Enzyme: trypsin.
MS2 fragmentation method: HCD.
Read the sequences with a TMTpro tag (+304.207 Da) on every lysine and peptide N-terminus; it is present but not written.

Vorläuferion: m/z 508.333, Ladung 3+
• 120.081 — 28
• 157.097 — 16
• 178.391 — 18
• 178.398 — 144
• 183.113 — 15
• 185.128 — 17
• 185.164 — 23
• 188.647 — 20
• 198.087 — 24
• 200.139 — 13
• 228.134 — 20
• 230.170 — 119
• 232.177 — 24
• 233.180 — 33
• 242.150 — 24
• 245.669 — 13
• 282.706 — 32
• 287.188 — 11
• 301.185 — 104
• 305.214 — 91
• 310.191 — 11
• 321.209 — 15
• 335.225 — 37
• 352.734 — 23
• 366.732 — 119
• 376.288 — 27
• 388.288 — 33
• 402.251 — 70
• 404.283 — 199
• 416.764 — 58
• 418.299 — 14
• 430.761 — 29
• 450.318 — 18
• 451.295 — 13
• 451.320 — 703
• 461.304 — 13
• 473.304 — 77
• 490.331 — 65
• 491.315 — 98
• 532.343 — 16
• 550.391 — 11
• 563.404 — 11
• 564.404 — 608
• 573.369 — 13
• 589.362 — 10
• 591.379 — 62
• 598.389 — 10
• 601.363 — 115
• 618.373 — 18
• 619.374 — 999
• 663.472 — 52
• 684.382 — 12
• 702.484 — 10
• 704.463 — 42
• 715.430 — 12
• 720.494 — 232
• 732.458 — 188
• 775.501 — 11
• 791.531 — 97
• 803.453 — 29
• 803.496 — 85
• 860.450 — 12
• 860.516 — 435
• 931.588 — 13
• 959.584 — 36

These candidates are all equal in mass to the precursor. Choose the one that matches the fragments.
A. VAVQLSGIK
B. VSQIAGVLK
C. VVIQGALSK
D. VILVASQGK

Candidate B. The number of matched b and y ions is 5 for A, 13 for B, 2 for C and 2 for D.

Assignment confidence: almost certain, 99%
Annotated peaks: internal-GV 157.097, internal-IA 185.128, internal-AGV 228.134, internal-QI 242.150, y2²⁺ 282.706, tag ion 305.214, a1 376.288, b1 404.283, y1 451.320, b2-H2O 473.304, b2 491.315, y2 564.404, a3 591.379, b3-H2O 601.363, b3 619.374, y3 663.472, y4-H2O 702.484, a4 704.463, b4-NH3 715.430, y4 720.494, b4 732.458, a5 775.501, y5 791.531, b5 803.496, b6 860.516, a7 931.588, b7 959.584